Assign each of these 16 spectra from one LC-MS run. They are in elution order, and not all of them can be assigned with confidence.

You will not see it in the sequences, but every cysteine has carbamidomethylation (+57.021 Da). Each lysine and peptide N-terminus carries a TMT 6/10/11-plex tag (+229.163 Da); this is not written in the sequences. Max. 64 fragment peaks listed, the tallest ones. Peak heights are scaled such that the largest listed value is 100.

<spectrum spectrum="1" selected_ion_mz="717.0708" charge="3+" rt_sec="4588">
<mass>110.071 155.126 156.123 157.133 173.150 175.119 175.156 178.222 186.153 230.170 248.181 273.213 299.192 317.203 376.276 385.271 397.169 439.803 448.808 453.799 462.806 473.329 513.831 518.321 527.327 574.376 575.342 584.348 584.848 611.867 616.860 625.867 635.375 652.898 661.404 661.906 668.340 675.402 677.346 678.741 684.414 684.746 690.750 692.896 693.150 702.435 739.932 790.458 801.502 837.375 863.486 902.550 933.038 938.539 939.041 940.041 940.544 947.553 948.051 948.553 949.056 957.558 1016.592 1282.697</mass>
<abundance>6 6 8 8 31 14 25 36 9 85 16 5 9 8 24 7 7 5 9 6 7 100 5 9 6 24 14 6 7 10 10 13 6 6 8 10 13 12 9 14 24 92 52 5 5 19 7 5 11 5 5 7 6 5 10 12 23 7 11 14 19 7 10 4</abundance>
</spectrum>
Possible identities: {"S(+79.97)IKHENTVQTPK": 0.99}
Matched peaks: y1 376.28, y2 473.33, y3 574.38, y4 702.44, y5 801.50, y6 902.55, y7 1016.59, y9 1282.70, b1 397.17, b3-H3PO4²⁺ 385.27, b4-H3PO4²⁺ 453.80, b5-H3PO4²⁺ 518.32, b6-H3PO4²⁺ 575.34, b7-H3PO4²⁺ 625.87, b8-H3PO4²⁺ 675.40, parent-H3PO4³⁺ 684.41, imm(H) 110.07, tag ion 230.17

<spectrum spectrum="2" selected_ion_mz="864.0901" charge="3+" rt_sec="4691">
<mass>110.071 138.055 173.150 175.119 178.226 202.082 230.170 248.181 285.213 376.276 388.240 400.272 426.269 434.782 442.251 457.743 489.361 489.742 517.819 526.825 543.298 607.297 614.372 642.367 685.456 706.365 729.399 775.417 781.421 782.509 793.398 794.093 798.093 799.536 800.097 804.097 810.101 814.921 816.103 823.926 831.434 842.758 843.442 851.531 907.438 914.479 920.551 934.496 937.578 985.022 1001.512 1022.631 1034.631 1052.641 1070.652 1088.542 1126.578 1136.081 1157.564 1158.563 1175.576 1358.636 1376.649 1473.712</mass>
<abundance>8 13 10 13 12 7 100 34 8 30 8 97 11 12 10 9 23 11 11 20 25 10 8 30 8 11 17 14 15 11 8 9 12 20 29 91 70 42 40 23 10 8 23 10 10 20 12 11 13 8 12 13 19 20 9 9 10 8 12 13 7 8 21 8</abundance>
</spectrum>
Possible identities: {"M(+15.99)ETVSNASSSSNPSS(+79.97)PGRIK": 0.85}
Matched peaks: y1 376.28, y2 489.36, y5 799.54, y5²⁺ 400.27, b3 607.30, b4 706.37, b5 793.40, b6 907.44, y4-NH3 685.46, y5-NH3 782.51, y6-H3PO4²⁺ 434.78, y8-H3PO4 1052.64, y8-H3PO4²⁺ 526.83, b2-CH4SO 442.25, b3-CH4SO 543.30, b4-CH4SO 642.37, b5-CH4SO 729.40, b6-CH4SO 843.44, b7-CH4SO 914.48, b8-CH4SO 1001.51, b9-CH4SO 1088.54, b10-CH4SO 1175.58, b12-CH4SO 1376.65, b13-CH4SO 1473.71, parent-H3PO4³⁺ 831.43, parent-CH4SO³⁺ 842.76, tag ion 230.17

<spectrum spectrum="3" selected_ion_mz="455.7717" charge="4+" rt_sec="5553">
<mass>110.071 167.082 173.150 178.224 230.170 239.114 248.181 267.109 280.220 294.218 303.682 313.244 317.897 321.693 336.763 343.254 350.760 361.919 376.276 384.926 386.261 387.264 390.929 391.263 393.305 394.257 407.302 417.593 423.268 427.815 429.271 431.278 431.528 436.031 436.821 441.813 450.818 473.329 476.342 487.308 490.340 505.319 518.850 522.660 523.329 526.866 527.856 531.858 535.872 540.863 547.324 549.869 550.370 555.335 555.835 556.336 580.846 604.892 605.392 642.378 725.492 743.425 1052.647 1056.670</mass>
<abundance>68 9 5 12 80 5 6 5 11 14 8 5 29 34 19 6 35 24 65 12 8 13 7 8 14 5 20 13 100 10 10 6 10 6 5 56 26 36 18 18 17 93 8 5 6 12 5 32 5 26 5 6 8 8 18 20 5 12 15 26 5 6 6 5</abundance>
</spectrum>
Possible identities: {"KLLS(+79.97)PTHEK": 0.99}
Matched peaks: y1 376.28, y2 505.32, y3 642.38, y3²⁺ 321.69, y4 743.43, b1²⁺ 294.22, b2²⁺ 350.76, b3²⁺ 407.30, y2-H2O 487.31, b4-H3PO4²⁺ 441.81, b5-H3PO4²⁺ 490.34, b6-H3PO4²⁺ 540.86, b6-H2O²⁺ 580.85, parent-H3PO4⁴⁺ 431.28, int TH 239.11, int HE 267.11, imm(H) 110.07, tag ion 230.17, parent-H3PO4⁴⁺ M+1 431.53

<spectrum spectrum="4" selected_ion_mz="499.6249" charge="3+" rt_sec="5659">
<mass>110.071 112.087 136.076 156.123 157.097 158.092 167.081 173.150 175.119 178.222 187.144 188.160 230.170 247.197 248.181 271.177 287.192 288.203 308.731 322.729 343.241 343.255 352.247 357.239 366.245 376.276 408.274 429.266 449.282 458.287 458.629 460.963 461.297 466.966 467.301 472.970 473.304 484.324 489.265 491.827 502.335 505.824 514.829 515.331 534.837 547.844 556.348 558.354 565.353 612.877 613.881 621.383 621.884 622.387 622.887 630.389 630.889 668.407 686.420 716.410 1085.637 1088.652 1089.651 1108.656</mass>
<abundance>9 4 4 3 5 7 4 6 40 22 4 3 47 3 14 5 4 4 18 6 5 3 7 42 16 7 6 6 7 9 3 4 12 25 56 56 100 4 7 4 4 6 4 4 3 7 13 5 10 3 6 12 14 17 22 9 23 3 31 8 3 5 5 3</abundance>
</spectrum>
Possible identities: {"GKS(+79.97)PSLTIR": 0.98}
Matched peaks: y1 175.12, y2 288.20, y4 502.34, y6 686.42, b1 287.19, b2²⁺ 322.73, y1-NH3 158.09, y2-NH3 271.18, y4-H2O 484.32, y6-H2O 668.41, b3-H3PO4²⁺ 357.24, b5-H3PO4²⁺ 449.28, b5-H2O²⁺ 489.27, b6-H3PO4²⁺ 505.82, b7-H3PO4²⁺ 556.35, parent-H3PO4³⁺ 466.97, imm(R-NH3) 112.09, tag ion 230.17

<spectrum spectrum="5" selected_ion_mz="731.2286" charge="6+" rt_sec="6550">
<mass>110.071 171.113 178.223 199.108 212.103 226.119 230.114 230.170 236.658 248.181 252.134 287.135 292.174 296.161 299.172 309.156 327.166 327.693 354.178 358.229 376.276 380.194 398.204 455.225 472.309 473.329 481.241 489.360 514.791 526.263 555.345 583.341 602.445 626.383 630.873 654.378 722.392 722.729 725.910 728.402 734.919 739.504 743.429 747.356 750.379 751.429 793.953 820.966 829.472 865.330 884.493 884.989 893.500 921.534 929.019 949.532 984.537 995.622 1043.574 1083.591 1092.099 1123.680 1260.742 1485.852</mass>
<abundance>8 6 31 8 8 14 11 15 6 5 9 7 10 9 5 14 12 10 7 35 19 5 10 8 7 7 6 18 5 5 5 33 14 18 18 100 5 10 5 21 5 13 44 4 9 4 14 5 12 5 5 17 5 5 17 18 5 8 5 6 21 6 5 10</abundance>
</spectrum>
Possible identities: {"QPQAPPTPQQTPATQTQGLPTQAQATPQHQQQHLLK": 0.99}
Matched peaks: y1 376.28, y2 489.36, y3 602.45, y4 739.50, y6 995.62, y7 1123.68, y8 1260.74, y8²⁺ 630.87, y10 1485.85, y10²⁺ 743.43, y11²⁺ 793.95, y12²⁺ 829.47, y13²⁺ 893.50, y14²⁺ 929.02, y16²⁺ 1043.57, y17²⁺ 1092.10, y17³⁺ 728.40, b1 358.23, b3 583.34, b4 654.38, b5 751.43, b7 949.53, y10-NH3²⁺ 734.92, y12-NH3²⁺ 820.97, y13-H2O²⁺ 884.49, y13-NH3²⁺ 884.99, y15-NH3²⁺ 984.54, y17-NH3²⁺ 1083.59, a3 555.35, a4 626.38, a7 921.53, int GL 171.11, int PT 199.11, int QT-H2O 212.10, int PQ 226.12, int QT 230.11, int TQG 287.14, int PPT 296.16, int QGL 299.17, int TPQ-H2O 309.16, int TPQ 327.17, int PQQ 354.18, int QTPA 398.20, int TPQQ 455.23, int PTQAQ 526.26, int PQHQQQ 747.36, imm(H) 110.07, tag ion 230.17

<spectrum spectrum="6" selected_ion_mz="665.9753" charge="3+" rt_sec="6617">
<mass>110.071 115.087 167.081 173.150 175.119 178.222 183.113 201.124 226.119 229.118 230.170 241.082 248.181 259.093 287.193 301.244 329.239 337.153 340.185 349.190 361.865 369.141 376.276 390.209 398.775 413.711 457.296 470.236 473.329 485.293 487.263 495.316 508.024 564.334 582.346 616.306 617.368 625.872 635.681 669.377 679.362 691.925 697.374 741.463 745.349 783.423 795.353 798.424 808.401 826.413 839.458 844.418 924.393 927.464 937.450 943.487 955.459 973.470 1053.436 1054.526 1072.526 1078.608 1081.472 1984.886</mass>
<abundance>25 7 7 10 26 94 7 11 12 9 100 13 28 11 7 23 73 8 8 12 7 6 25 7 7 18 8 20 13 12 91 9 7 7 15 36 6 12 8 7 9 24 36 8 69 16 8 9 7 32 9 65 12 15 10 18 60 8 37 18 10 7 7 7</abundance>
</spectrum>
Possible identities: {"VPS(+79.97)SDEEVVEEPQSR": 0.65, "VPSS(+79.97)DEEVVEEPQSR": 0.30}
Matched peaks, assuming the first: y1 175.12, y3 390.21, y4 487.26, y5 616.31, y6 745.35, y7 844.42, y8 943.49, y9 1072.53, b1 329.24, b5 795.35, b6 924.39, b7 1053.44, y4-NH3 470.24, y7-H2O²⁺ 413.71, b3-H3PO4 495.32, b4-H3PO4 582.35, b5-H3PO4 697.37, b6-H3PO4 826.41, b7-H3PO4 955.46, b8-H3PO4 1054.53, a1 301.24, int EV-CO 201.12, int PQ 226.12, int EV 229.12, int EE-H2O 241.08, int EE 259.09, tag ion 230.17

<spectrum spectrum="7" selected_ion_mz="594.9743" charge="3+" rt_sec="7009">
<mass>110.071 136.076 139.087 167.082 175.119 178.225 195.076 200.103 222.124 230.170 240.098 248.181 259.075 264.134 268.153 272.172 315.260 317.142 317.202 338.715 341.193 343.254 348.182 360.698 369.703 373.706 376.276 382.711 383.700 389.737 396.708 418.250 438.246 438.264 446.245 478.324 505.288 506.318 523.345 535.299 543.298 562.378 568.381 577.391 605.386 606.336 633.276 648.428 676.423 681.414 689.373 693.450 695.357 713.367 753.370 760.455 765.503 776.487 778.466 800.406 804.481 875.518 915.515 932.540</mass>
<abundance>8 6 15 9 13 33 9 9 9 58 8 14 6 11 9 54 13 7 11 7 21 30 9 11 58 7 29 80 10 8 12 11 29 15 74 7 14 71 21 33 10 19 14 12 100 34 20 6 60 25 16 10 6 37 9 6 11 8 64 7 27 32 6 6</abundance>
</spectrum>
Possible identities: {"SEPTS(+79.97)PPPSAFK": 0.80, "SEPT(+79.97)SPPPSAFK": 0.20}
Matched peaks, assuming the first: y1 376.28, y2 523.35, y4 681.41, y5 778.47, y5²⁺ 389.74, y6 875.52, y6²⁺ 438.26, b1 317.20, b2 446.25, b3 543.30, y2-NH3 506.32, y5-H2O 760.46, b5-H3PO4 713.37, a2 418.25, tag ion 230.17

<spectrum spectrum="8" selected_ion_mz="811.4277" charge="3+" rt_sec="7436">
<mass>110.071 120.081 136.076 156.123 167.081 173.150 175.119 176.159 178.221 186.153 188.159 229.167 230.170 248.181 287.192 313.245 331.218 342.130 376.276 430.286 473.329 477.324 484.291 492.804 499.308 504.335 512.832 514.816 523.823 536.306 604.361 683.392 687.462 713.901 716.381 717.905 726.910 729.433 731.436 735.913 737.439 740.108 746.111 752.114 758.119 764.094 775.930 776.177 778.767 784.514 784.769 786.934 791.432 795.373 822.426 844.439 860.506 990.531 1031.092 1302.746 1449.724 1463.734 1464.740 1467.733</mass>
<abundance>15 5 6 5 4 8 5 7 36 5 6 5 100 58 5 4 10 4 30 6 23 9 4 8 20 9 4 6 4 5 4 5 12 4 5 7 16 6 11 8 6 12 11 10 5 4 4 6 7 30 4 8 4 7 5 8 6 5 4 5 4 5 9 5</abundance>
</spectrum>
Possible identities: {"TVS(+79.97)PAKEETS(+79.97)PPLTK": 0.85, "TVS(+79.97)PAKEET(+79.97)SPPLTK": 0.15}
Matched peaks, assuming the first: y1 376.28, y2 477.32, y4 687.46, y5 784.51, b1 331.22, b2 430.29, y3-NH3²⁺ 287.19, b3-H3PO4 499.31, b6-H3PO4²⁺ 512.83, b9-NH3 1464.74, parent-H3PO4³⁺ 778.77, tag ion 230.17

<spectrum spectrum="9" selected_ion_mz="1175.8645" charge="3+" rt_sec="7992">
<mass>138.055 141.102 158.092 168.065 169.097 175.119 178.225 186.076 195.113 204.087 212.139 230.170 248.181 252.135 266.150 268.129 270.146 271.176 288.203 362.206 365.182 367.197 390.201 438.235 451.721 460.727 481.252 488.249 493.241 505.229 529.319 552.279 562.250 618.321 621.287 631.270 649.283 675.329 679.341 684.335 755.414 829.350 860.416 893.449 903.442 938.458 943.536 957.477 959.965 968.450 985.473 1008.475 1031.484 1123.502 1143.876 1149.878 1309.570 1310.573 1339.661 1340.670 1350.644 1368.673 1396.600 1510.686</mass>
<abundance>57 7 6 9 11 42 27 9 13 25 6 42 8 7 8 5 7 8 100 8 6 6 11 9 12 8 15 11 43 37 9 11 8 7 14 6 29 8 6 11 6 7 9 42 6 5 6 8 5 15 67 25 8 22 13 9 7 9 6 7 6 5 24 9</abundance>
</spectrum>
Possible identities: {"CDGSPRT(+79.97)PPSTPPATANLSADDDFQNTDLR": 0.95}
Matched peaks: y1 175.12, y2 288.20, y5 618.32, y7 893.45, y8 1008.48, y9 1123.50, y11 1309.57, y12 1396.60, b1 390.20, b2 505.23, b3 562.25, b4 649.28, b6²⁺ 451.72, y1-NH3 158.09, y2-NH3 271.18, y6-NH3²⁺ 365.18, b4-H2O 631.27, b7-H3PO4 985.47, b7-H3PO4²⁺ 493.24, b11-H3PO4²⁺ 684.34, b17-H3PO4²⁺ 959.97, a1 362.21, a4 621.29, int PA-CO 141.10, int PA 169.10, int PP 195.11, int PAT-H2O 252.14, int PPA 266.15, int PAT 270.15, int TPPA 367.20, int PPATA 438.24, int PPATAN 552.28, tag ion 230.17, y11 M+1 1310.57

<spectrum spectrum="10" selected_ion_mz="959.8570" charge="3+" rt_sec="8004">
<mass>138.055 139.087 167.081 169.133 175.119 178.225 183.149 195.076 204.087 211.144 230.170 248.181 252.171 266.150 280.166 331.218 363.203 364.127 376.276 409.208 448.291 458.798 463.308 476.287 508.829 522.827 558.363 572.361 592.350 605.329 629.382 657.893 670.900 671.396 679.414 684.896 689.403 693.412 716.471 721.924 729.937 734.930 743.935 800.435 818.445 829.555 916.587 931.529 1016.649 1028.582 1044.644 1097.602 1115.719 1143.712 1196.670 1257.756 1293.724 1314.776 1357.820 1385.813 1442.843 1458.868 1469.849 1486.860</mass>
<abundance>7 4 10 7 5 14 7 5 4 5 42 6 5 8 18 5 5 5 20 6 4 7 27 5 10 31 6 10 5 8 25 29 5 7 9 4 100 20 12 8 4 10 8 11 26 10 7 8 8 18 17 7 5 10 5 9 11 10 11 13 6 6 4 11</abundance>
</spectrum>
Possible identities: {"EKLSQVNGATPVS(+79.97)PIEPESK": 0.99}
Matched peaks: y1 376.28, y2 463.31, y3 592.35, y4 689.40, y5 818.45, y6 931.53, y7 1028.58, b2 716.47, b3 829.56, b4 916.59, b4²⁺ 458.80, b5 1044.64, b5²⁺ 522.83, b6 1143.71, b6²⁺ 572.36, b7 1257.76, b7²⁺ 629.38, b8 1314.78, b8²⁺ 657.89, b9 1385.81, b9²⁺ 693.41, b10 1486.86, b10²⁺ 743.94, y4-H2O 671.40, y5-H2O 800.44, y8-H3PO4 1097.60, y9-H3PO4 1196.67, y10-H3PO4 1293.72, b9-NH3²⁺ 684.90, b10-NH3 1469.85, b10-H2O²⁺ 734.93, a1 331.22, a5 1016.65, a6 1115.72, a9 1357.82, a10 1458.87, int PI-CO 183.15, int PI 211.14, int PVS(+79.97) 364.13, tag ion 230.17

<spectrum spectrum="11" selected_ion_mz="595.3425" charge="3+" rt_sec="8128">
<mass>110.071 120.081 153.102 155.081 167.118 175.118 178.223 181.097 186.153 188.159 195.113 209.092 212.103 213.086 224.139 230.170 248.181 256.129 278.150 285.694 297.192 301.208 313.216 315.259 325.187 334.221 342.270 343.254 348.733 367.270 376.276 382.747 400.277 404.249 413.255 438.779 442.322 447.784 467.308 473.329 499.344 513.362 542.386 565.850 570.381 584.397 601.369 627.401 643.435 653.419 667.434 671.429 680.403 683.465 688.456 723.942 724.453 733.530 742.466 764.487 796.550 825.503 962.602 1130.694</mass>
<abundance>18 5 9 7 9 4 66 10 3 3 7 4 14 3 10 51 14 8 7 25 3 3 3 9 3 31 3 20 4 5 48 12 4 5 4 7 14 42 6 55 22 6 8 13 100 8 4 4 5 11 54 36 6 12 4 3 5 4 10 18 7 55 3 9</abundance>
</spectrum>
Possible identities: {"LVGATAT(+79.97)PPPPPK": 0.99}
Matched peaks: y1 376.28, y2 473.33, y3²⁺ 285.69, y4 667.43, y4²⁺ 334.22, y5 764.49, y5²⁺ 382.75, b1 343.25, b2 442.32, b3 499.34, b4 570.38, b5 671.43, b6 742.47, b5-H2O 653.42, b6-H2O 724.45, b7-H3PO4 825.50, a1 315.26, a4 542.39, a5 643.44, int PP-CO 167.12, int PP 195.11, tag ion 230.17

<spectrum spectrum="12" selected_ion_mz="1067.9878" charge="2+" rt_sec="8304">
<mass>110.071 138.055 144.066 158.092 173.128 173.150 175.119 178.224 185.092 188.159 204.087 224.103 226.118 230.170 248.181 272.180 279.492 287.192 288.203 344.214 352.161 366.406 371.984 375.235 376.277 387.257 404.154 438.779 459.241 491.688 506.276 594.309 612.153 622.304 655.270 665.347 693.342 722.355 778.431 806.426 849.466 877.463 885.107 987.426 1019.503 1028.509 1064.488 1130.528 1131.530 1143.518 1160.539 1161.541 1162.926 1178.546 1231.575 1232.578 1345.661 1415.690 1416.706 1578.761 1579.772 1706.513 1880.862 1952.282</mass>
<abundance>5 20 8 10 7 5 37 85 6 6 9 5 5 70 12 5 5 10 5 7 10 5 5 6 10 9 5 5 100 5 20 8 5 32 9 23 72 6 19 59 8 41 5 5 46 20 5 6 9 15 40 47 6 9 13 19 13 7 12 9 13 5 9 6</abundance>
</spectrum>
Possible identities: {"GGDYALAPGS(+79.97)QSSEMSLR": 0.55, "GGDYALAPGSQS(+79.97)SEMSLR": 0.40}
Matched peaks, assuming the first: y1 175.12, y2 288.20, y3 375.24, y4 506.28, y6 722.36, b1 287.19, b2 344.21, b3 459.24, b4 622.30, b5 693.34, b6 806.43, b7 877.46, y1-NH3 158.09, y11-H3PO4 1160.54, y12-H3PO4 1231.58, y14-H3PO4 1415.69, y15-H3PO4 1578.76, a4 594.31, a5 665.35, a6 778.43, a7 849.47, int APG 226.12, tag ion 230.17, y11-H3PO4 M+1 1161.54, y12-H3PO4 M+1 1232.58, y15-H3PO4 M+1 1579.77

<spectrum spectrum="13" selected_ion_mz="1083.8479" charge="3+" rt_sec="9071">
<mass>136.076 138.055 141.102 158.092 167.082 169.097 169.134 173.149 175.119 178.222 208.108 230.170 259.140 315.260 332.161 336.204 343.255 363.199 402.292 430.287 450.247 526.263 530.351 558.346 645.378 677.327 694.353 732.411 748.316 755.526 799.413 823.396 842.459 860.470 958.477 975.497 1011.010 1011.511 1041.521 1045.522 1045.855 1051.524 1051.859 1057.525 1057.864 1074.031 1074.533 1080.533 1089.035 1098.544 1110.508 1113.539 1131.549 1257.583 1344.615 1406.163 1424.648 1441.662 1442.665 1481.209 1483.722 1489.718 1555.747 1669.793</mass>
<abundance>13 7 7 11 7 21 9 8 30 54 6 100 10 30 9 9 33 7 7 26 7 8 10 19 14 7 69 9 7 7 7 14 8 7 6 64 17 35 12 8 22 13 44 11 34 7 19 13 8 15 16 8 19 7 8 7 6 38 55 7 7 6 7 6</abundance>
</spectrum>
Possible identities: {"LSQSSQDSS(+79.97)PVRNLPSFGTEEPAYSTR": 0.98}
Matched peaks: y1 175.12, y3 363.20, y4 526.26, y6 694.35, y7 823.40, y10 1110.51, y11 1257.58, y12 1344.62, y13 1441.66, y18²⁺ 1011.01, b1 343.26, b2 430.29, b3 558.35, b4 645.38, b5 732.41, b6 860.47, b7 975.50, y1-NH3 158.09, y2-NH3 259.14, y6-NH3 677.33, y13-NH3 1424.65, y19-H3PO4²⁺ 1045.52, y20-H3PO4²⁺ 1089.04, b6-H2O 842.46, b7-NH3 958.48, b9-H3PO4 1131.55, b13-H3PO4²⁺ 799.41, a1 315.26, a2 402.29, a3 530.35, int PA-CO 141.10, int PA 169.10, int PSF 332.16, imm(Y) 136.08, tag ion 230.17, y18²⁺ M+1 1011.51, y13 M+1 1442.67

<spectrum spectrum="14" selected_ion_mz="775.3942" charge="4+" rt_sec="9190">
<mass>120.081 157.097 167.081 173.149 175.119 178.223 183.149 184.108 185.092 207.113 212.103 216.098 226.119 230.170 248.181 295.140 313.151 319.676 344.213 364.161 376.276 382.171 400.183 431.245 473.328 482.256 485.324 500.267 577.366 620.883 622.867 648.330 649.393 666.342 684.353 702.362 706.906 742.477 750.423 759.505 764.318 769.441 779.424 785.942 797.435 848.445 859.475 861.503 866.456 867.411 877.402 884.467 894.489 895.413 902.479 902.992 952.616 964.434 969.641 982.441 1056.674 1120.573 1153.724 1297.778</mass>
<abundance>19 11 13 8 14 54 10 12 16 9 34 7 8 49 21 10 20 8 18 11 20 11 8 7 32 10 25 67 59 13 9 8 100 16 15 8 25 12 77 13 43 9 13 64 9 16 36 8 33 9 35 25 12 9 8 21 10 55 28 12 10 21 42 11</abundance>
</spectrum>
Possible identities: {"NSS(+79.97)PSISPNTSFASDGSPSPLGGIKR": 0.98}
Matched peaks: y1 175.12, y5 759.51, y7 969.64, y7²⁺ 485.32, y8 1056.67, y9 1153.72, y9²⁺ 577.37, y10²⁺ 620.88, y11 1297.78, y11²⁺ 649.39, y12²⁺ 706.91, y13²⁺ 750.42, y14²⁺ 785.94, y15²⁺ 859.48, y16²⁺ 902.99, b1 344.21, b2 431.25, b6 895.41, b7 982.44, y5-NH3 742.48, y7-NH3 952.62, b3-H3PO4 500.27, b5-H3PO4 684.35, b5-H2O 764.32, b6-H3PO4 797.44, b6-H2O 877.40, b7-H3PO4 884.47, b7-H2O 964.43, int PS-CO 157.10, int PS-H2O 167.08, int PN-CO 184.11, int PS 185.09, int PN 212.10, int NT 216.10, int PNT-H2O 295.14, int PNT 313.15, int SPNT 400.18, imm(F) 120.08, tag ion 230.17

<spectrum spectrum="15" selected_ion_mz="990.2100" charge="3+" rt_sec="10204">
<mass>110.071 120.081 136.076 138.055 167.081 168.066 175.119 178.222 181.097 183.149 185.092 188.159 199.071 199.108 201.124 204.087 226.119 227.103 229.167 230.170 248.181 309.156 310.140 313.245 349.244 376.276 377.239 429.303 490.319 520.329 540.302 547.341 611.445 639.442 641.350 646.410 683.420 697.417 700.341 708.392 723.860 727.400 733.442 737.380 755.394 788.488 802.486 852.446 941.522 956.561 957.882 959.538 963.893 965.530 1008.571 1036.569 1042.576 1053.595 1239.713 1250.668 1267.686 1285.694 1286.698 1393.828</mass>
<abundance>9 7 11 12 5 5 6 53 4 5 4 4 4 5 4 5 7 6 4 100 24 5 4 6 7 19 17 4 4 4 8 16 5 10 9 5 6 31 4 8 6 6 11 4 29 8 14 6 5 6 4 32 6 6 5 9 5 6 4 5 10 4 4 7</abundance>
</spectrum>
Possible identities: {"FYTNPIAKPIPQT(+79.97)PESVGNK": 0.99}
Matched peaks: y1 376.28, y2 490.32, y3 547.34, y4 646.41, y5 733.44, y7 959.54, b1 377.24, b2 540.30, b3 641.35, b4 755.39, b5 852.45, b6 965.53, b7 1036.57, b8 1393.83, b8²⁺ 697.42, b10²⁺ 802.49, y7-H2O 941.52, y8-H3PO4 1042.58, y10-H3PO4 1267.69, b4-H2O 737.38, b13-H3PO4²⁺ 956.56, a1 349.24, a4 727.40, a7 1008.57, int PE-CO 199.11, int PQ 226.12, int PE 227.10, int AK 429.30, int PIAK 639.44, imm(F) 120.08, imm(Y) 136.08, tag ion 230.17

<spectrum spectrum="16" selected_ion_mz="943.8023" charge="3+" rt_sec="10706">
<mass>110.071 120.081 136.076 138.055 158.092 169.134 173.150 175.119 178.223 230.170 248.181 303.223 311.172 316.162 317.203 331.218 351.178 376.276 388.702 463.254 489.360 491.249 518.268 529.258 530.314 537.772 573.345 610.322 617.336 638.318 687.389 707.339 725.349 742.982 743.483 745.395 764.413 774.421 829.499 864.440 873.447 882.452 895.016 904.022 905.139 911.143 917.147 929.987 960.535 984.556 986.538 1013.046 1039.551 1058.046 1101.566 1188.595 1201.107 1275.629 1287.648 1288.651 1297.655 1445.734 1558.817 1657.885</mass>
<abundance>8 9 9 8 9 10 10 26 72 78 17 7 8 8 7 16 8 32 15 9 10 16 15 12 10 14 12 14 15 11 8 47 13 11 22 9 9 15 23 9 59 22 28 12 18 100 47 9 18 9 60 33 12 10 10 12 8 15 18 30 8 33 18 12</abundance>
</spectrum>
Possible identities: {"TCFS(+79.97)PNRVIGLSSDLQQVGGASAR": 0.99}
Matched peaks: y1 175.12, y6 518.27, y7 617.34, y8 745.40, y9 873.45, y10 986.54, y11 1101.57, y12 1188.60, y13 1275.63, y15 1445.73, y16 1558.82, y17 1657.89, y20²⁺ 1013.05, b1 331.22, b2 491.25, b3 638.32, y1-NH3 158.09, y3-NH3 316.16, y23-H3PO4²⁺ 1201.11, b4-H3PO4 707.34, b7-H3PO4²⁺ 537.77, b15-H3PO4²⁺ 929.99, b17-H3PO4²⁺ 1058.05, a1 303.22, a2 463.25, a3 610.32, parent-H3PO4³⁺ 911.14, imm(F) 120.08, tag ion 230.17

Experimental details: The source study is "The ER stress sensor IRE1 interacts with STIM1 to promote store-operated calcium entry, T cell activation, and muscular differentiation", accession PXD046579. The sample comes from Mus musculus. Phosphoproteomic comparison of IRE1 knockout mouse embryonic fibroblasts with knockout cells re-expressing HA-tagged IRE1, grown in 25 mM glucose medium. Biological replicates of both genotypes were TMT-labelled, pooled and analysed in a single multiplexed run after phosphopeptide enrichment. Enzyme: trypsin. Run on Orbitrap Fusion Lumos, fragmented with HCD.